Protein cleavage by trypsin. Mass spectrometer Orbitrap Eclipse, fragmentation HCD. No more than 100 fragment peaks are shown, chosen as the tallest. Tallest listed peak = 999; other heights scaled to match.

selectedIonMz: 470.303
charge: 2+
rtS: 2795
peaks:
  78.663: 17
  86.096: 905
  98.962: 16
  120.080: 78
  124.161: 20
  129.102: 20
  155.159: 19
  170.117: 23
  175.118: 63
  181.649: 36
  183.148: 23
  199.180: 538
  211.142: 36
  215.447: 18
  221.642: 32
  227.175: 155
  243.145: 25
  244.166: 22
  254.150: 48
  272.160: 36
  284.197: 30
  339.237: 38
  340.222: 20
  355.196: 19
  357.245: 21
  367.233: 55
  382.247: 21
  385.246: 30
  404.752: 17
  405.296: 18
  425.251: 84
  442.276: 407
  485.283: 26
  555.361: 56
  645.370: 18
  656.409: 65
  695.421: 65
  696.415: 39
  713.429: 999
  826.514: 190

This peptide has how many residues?
9 residues in total.

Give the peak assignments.
175.118: y1 +R | 442.276: y4 +PLG | 221.642: y4(2+) | 555.361: y5 +I | 656.409: y6 +T | 713.429: y7 +G | 826.514: y8 +L | 227.175: b2 +IL | 284.197: b3 +G | 385.246: b4 +T | 425.251: y4-17 | 695.421: y7-18 | 404.752: y8-18(2+) | 367.233: b4-18 | 199.180: a2 | 183.148: internal IP-28 | 211.142: internal IP | 254.150: internal LGT-18 | 272.160: internal LGT | 86.096: Imm-L/I

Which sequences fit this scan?
ILGTIPLGR
Certainty: 99%

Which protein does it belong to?
3-oxoacyl-[acyl-carrier-protein] reductase, chloroplastic (At1g24360, P33207), residues 275 to 283 (not unique: other genes encoding it, 2).

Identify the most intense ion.
At m/z 713.429 the ion is y7, which denotes the last 7 residues (GTIPLGR), charge 1+.

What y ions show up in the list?
y1, y4, y5, y6, y7 and y8.

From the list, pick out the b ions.
b2, b3 and b4.